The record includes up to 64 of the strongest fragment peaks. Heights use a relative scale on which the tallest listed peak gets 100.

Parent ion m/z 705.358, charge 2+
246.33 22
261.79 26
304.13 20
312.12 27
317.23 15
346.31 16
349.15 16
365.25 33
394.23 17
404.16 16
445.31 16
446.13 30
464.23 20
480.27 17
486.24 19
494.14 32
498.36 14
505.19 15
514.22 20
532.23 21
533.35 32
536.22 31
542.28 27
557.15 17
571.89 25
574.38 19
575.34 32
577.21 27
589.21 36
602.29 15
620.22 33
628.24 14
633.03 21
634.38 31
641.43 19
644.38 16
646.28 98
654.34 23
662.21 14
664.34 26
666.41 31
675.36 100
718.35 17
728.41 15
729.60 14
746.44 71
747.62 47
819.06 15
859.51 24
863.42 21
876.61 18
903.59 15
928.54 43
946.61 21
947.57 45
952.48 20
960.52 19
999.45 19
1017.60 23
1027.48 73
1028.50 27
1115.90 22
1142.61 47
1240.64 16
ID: AASYASIATEQAAR
Match confidence: near certain, 99%
PTMs: none | Chemical formula: C59H96N18O22 | Theoretical neutral mass: 1408.6947 Da | Matched intensity: 34% | Backbone bonds with an ion: 10 of 13 | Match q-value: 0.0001 | Stretches of unproven order: S3-Y4, A13-R14
Marked peaks: 246.33: y2, 317.23: y3, 445.31: y4, 574.38: y5, 675.36: y6, 746.44: y7, 859.51: y8, 946.61: y9, 1017.60: y10, 634.38: y12++, 464.23: b5, 664.34: b7, 728.41: y7-H2O, 999.45: y10-H2O, 446.13: b5-H2O, 533.35: b6-H2O, 646.28: b7-H2O

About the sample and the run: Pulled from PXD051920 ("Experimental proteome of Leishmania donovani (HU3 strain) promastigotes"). organism=Leishmania donovani. Protease for the digest: trypsin. MS used: LTQ Orbitrap Velos. Fragments were measured at unit resolution, so match them within 0.5 m/z.